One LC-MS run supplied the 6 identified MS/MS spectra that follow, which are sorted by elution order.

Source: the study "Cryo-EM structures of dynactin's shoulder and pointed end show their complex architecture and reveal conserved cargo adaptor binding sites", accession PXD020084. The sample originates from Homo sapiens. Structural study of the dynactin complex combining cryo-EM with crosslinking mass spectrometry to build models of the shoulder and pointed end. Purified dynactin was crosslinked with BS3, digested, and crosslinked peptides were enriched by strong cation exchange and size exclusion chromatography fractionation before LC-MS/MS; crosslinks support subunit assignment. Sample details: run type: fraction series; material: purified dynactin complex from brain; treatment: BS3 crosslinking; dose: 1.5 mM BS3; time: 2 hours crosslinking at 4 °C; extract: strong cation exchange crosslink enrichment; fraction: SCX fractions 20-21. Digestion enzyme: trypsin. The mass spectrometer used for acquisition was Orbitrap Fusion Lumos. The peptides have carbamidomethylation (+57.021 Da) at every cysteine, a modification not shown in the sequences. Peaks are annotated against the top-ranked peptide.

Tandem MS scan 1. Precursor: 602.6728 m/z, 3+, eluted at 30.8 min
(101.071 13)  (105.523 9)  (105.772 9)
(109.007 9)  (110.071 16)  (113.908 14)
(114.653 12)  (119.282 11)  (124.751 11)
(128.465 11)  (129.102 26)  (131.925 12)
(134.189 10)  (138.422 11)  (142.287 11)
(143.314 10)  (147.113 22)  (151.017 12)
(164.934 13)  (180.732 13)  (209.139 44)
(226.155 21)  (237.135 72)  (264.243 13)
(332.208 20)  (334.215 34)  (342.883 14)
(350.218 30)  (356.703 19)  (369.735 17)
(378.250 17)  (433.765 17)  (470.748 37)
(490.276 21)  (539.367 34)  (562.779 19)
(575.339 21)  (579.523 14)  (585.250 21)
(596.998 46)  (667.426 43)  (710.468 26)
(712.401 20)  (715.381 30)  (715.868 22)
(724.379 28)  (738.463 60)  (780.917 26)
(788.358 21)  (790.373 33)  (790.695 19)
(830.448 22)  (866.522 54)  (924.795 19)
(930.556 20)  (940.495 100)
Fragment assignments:
101.07,imm Q
110.07,imm H
129.10,y1-H2O
147.11,y1
334.22,b6²⁺
356.70,y6²⁺
369.74,b7²⁺
433.77,b8²⁺
470.75,y8²⁺
539.37,b5
575.34,y5
597.00,precursor-NH3³⁺
667.43,b6
710.47,a7
712.40,y6
715.38,b13-H2O²⁺
715.87,b13-NH3²⁺
724.38,b13²⁺
738.46,b7
780.92,b14²⁺
830.45,b15²⁺
866.52,b8
940.50,y8
Sequence: IRVGLQAQPMHSELVK
Confidence: confident
Formula: C79H136N24O22S; Precursor error: -0.9 ppm; Organism: Homo sapiens

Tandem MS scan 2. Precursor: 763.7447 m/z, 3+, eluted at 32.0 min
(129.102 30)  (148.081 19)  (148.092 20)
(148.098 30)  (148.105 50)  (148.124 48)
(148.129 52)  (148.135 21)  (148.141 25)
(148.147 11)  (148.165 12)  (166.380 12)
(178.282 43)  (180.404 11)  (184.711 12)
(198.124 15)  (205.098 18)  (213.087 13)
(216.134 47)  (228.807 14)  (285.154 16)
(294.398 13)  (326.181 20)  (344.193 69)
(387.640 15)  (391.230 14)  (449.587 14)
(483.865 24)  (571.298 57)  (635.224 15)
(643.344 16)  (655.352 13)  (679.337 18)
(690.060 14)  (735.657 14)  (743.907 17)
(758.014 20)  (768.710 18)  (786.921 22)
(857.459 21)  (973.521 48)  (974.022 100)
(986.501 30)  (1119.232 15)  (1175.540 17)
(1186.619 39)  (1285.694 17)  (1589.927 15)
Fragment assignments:
198.12,b2-H2O
216.13,b2
326.18,b3-H2O
344.19,b3
571.30,y5
643.34,y12²⁺
786.92,y15²⁺
857.46,y8
973.52,y18²⁺
974.02,y18²⁺ iso1
986.50,y9
1186.62,y11
1285.69,y12
Sequence: SKQPLYSSIVTVEASKPNGQR
Confidence: fairly confident
Formula: C99H165N29O33; Precursor error: -0.1 ppm; Organism: Homo sapiens

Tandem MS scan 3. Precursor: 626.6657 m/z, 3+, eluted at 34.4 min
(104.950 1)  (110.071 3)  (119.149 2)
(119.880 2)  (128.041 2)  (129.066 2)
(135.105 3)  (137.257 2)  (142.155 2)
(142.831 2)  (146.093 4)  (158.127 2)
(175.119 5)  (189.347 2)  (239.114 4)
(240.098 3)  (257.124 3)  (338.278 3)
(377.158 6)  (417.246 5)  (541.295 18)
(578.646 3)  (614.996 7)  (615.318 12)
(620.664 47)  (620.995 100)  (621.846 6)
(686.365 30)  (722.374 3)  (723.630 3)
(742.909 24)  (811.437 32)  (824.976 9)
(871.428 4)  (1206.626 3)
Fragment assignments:
110.07,imm H
175.12,y1
239.11,b2-H2O
240.10,b2-NH3
257.12,b2
377.16,b3-NH3
417.25,y3
541.30,y13³⁺
620.66,precursor-H2O³⁺
621.00,precursor-NH3³⁺
621.85,y10²⁺
686.37,y11²⁺
722.37,b12-H2O²⁺
742.91,y12²⁺
811.44,y13²⁺
871.43,y7-NH3
Sequence: QQHIEQLLAERDLER
Confidence: fairly confident
Formula: C79H132N26O27; Precursor error: -0.1 ppm

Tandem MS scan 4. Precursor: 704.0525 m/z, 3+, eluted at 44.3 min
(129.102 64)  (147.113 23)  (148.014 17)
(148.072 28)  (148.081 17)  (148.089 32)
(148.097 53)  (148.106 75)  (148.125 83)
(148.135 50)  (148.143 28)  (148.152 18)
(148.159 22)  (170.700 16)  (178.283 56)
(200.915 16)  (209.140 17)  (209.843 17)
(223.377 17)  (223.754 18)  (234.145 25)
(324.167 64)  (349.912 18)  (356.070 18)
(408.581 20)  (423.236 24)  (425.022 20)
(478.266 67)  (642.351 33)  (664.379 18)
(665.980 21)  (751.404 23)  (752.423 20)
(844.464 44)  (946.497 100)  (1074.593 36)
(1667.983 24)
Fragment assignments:
129.10,y1-H2O
147.11,y1
234.15,y2
324.17,b3
423.24,b4
478.27,y4
664.38,b7
751.40,b8
844.46,y16²⁺
946.50,y9
1074.59,y10
Sequence: SVHVAGLSWVKPGSVQPFSK
Confidence: fairly confident
Formula: C98H152N26O26; Precursor error: -0.7 ppm; Organism: Homo sapiens

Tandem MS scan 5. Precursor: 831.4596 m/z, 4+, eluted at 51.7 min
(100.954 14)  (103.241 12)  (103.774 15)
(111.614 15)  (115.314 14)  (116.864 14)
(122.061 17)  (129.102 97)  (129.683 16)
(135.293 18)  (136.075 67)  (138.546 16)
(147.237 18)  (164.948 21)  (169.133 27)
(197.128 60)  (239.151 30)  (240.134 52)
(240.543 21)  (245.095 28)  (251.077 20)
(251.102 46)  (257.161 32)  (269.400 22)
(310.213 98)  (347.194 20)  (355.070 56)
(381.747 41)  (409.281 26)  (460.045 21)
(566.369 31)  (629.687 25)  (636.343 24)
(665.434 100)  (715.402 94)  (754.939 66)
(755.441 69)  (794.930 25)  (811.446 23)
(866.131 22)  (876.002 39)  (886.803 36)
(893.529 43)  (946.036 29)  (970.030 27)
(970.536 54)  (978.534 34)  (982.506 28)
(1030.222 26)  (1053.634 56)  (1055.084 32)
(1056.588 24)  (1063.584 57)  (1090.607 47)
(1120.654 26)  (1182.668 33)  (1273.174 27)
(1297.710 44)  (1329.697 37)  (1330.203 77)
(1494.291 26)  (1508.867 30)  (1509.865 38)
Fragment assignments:
129.10,y1-H2O
136.08,imm Y
239.15,b2-H2O
240.13,b2-NH3
257.16,b2
310.21,internal PVI
347.19,y3
381.75,b7²⁺
409.28,internal PVIV
566.37,b5
636.34,b12²⁺
665.43,b6
715.40,y7
754.94,y14²⁺
755.44,y14²⁺ iso1
876.00,y16²⁺
886.80,y25³⁺
970.03,y18²⁺
970.54,y18²⁺ iso1
1053.63,y10
1055.08,y20²⁺
1090.61,y21²⁺
1182.67,y11
1329.70,y25²⁺
1330.20,y25²⁺ iso1
1508.87,y14
1509.87,y14 iso1
Sequence: KQPVIVPM[Oxidation]YAAGLGMLEPTKEPLKPLSAAEK
Confidence: fairly confident
Formula: C151H252N36O43S2; Precursor error: +0.4 ppm; Organism: Homo sapiens

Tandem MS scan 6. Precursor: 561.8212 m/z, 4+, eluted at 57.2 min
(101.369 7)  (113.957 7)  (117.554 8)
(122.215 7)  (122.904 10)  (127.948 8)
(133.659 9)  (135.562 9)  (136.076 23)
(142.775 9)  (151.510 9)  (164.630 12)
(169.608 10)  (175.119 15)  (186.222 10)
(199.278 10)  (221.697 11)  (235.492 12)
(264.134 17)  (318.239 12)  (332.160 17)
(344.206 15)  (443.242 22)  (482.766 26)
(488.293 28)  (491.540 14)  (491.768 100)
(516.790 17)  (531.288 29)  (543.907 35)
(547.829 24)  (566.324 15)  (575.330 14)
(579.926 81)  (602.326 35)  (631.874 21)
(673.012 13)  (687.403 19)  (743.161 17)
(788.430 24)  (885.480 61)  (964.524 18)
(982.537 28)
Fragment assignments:
136.08,imm Y
175.12,y1
344.21,b6²⁺
443.24,y8²⁺
482.77,y9-H2O²⁺
491.77,y9²⁺
516.79,b9-H2O²⁺
531.29,y4
566.32,b10-H2O²⁺
575.33,b10²⁺
602.33,y5
631.87,b11²⁺
687.40,b6
788.43,y7
885.48,y8
964.52,y9-H2O
982.54,y9
Sequence: KKTDTLLYSVLPPSVANELR
Confidence: fairly confident
Formula: C101H170N26O31; Precursor error: +1.4 ppm; Organism: Homo sapiens